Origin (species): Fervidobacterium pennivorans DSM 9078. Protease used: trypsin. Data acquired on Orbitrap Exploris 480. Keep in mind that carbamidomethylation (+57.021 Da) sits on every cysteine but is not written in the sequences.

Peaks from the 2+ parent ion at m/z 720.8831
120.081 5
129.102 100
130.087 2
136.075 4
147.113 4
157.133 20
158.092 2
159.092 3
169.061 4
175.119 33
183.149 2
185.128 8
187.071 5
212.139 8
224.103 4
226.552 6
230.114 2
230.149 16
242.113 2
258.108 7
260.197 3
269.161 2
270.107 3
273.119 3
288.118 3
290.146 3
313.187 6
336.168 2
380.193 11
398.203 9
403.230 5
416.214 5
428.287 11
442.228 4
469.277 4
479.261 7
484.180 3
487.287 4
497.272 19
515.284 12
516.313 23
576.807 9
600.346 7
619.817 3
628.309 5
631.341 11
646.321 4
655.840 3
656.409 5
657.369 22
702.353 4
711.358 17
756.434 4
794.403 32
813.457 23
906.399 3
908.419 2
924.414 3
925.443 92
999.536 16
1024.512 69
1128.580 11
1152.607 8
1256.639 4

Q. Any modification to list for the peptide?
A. Negative.

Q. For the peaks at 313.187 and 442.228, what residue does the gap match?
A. For a gap of 129.041, the match is glutamate (E), with residue mass 129.043.

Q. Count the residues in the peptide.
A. 14 residues.

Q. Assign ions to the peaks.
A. y6 = 600.346, y7 = 657.369, y8 = 756.434, y9 = 813.457, y10 = 999.536, y11 = 1128.580, y12 = 1256.639, b2 = 185.128, b3 = 313.187, b4 = 442.228, b5 = 628.309, y12-H2O 2+ = 619.817, a2 = 157.133, imm. W = 159.092

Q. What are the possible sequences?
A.
1. AIQEWGVGPGAVRT - very strong

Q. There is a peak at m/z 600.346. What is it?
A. Peak at m/z 600.346, assigned y6: the last 6 residues (PGAVRT), charge 1+.